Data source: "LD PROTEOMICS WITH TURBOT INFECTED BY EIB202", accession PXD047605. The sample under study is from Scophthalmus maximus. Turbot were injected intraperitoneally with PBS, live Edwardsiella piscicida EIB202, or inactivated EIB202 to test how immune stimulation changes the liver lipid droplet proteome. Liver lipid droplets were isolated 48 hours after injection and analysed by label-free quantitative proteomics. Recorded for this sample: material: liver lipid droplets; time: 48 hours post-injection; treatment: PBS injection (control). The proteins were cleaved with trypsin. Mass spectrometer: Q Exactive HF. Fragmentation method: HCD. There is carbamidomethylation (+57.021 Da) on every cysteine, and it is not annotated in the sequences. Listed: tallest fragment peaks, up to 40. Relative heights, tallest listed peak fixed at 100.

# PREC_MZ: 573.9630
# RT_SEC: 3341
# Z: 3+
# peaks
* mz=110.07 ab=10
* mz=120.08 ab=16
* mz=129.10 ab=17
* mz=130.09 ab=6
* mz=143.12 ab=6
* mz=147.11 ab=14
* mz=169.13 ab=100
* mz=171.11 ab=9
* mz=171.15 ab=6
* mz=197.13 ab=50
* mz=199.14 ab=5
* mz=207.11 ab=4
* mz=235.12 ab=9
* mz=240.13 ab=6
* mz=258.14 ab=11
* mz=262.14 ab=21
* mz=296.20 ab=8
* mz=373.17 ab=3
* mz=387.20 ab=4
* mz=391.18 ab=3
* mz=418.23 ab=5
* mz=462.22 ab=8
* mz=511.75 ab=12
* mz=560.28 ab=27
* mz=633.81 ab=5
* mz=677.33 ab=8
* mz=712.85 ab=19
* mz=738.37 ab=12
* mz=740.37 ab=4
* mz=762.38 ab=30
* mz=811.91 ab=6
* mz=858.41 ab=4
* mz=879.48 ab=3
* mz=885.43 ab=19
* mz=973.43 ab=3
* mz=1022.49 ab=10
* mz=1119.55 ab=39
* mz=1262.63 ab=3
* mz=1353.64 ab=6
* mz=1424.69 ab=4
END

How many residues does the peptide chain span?
15 amino acid residues.

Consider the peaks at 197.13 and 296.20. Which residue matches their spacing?
Measured gap 99.07 versus residue mass 99.07: a match to valine (V).

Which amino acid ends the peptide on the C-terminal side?
K (lysine).

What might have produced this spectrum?
PVVASFPHFYLAEDK (firm, 99%)

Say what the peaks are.
110.07,Imm-H
120.08,Imm-F
129.10,y(1)-H2O
130.09,y(1)-NH3
143.12,int(VA-CO)
147.11,y(1)
169.13,a(2)
171.11,int(VA)
171.15,int(VV-CO)
197.13,b(2)
199.14,int(VV)
235.12,int(PH)
240.13,int(VAS-H2O)
258.14,int(VAS)
262.14,y(2)
296.20,b(3)
373.17,y(3)-H2O
391.18,y(3)
418.23,b(8) 2+
462.22,y(4)
511.75,y(8) 2+
560.28,y(9) 2+
633.81,y(10) 2+
677.33,y(11) 2+
712.85,y(12) 2+
738.37,y(6)
762.38,y(13) 2+
811.91,y(14) 2+
885.43,y(7)
1022.49,y(8)
1119.55,y(9)
1353.64,y(11)
1424.69,y(12)

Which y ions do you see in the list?
y1, y2, y3, y4, y6, y7, y8, y9, y10, y11, y12, y13 and y14.

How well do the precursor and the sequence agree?
The calculated m/z equals 573.9629; accordingly, the error equals +0.2 ppm.

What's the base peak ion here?
The signal at m/z 169.13 corresponds to a(2), namely the first 2 residues (PV), charge 1+, minus CO.

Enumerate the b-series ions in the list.
b2, b3 and b8.